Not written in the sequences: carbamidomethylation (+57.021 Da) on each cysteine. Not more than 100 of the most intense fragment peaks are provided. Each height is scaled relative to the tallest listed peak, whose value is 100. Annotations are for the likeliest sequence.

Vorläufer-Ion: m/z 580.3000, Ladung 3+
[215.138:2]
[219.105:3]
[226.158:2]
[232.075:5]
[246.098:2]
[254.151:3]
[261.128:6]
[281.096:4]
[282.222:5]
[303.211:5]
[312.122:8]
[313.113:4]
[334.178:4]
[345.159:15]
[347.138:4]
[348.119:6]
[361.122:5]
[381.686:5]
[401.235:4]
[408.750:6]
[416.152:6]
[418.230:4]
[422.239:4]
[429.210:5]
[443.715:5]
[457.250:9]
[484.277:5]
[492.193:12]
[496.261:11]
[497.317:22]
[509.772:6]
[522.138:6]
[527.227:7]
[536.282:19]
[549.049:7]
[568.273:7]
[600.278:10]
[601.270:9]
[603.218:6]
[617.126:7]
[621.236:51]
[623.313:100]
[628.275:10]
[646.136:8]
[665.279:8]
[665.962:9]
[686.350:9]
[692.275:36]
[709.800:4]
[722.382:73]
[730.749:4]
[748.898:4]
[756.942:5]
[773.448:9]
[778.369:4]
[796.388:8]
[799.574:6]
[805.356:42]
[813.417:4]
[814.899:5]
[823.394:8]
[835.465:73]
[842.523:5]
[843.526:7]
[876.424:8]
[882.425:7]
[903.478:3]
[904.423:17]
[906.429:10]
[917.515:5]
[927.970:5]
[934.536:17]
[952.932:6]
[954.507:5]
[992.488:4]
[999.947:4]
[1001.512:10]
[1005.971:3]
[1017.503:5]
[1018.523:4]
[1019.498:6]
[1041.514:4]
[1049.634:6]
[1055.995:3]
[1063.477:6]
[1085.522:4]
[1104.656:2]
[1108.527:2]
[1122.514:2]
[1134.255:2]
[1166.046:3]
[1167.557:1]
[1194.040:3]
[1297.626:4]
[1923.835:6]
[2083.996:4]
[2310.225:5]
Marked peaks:
232.08	b2
261.13	internal-LM(+15.99)
345.16	b3
422.24	y3
429.21	internal-VSNQ
492.19	b4
536.28	y4
621.24	b5
623.31	y5
628.28	b6-CH4SO
692.28	b6
722.38	y6
805.36	b7
835.47	y7
876.42	a8
904.42	b8
917.52	y8-NH3
934.54	y8
1017.50	b9
Sequence: CALM(+15.99)EALVLVSNQFK
Chance of being right: 0.99
Modifications: oxidation on M4; Calculated monoisotopic mass: 1737.8794 Da; Share of listed intensity explained: 54%; Bond coverage: 11 of 14; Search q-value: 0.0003; Protein: Exportin-5 (Xpo5, Q924C1); Location: 646-660; Organism: Mus musculus; Observed mass: 1737.878 Da

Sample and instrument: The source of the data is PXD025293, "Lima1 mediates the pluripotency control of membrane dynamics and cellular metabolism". Taxonomy: Mus musculus. Peptides were generated by digestion with trypsin. The mass spectrometer was timsTOF Pro. Fragment m/z values are singly charged equivalents where a charge could be assigned, and as recorded otherwise.